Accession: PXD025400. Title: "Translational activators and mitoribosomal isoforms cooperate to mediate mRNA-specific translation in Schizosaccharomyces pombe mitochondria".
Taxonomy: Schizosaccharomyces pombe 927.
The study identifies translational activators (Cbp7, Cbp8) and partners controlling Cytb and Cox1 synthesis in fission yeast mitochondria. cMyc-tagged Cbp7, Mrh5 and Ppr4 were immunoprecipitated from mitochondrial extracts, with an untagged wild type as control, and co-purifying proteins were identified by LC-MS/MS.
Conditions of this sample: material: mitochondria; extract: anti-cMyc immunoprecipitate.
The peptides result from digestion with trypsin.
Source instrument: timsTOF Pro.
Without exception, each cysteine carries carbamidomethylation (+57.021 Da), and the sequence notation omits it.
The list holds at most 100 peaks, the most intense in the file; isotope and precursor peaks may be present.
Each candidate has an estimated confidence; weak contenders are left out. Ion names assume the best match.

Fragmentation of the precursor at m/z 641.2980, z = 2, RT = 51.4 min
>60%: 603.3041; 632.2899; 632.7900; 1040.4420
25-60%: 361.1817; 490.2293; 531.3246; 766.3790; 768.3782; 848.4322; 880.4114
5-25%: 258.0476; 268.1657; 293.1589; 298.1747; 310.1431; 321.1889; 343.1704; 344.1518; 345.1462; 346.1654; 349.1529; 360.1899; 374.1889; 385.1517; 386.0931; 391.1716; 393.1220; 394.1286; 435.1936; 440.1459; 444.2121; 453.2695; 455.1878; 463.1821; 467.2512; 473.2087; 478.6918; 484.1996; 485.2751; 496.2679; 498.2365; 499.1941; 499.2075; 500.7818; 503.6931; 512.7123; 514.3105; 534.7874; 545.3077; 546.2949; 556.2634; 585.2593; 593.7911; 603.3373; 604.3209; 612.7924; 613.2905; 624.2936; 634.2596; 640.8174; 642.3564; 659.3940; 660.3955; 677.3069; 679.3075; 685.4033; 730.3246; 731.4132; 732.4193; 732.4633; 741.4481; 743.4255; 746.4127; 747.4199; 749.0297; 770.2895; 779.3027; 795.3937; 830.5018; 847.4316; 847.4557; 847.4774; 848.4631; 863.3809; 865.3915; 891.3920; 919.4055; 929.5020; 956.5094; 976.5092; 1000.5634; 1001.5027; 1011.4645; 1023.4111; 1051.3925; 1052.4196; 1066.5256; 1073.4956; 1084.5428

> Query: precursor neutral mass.
1280.581 Da. Working: subtract the proton mass 1.00728 from the m/z, then multiply by 2.

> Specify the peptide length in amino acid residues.
10 residues in total.

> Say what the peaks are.
y(3)-H2O 343.1704, y(3)-NH3 344.1518, y(3) 361.1817, a(3) 374.1889, b(3)-NH3 385.1517, y(4) 490.2293, b(4)-NH3 499.1941, y(5) 603.3041, precursor-H2O++ 632.2899, precursor-H2O++ 13C 632.7900, y(6) 766.3790, y(7)-NH3 863.3809, y(7) 880.4114, y(8)-NH3 1023.4111, y(8) 1040.4420

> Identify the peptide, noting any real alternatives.
QLCNYIEGER
Match probability: 99%
Next best: nothing close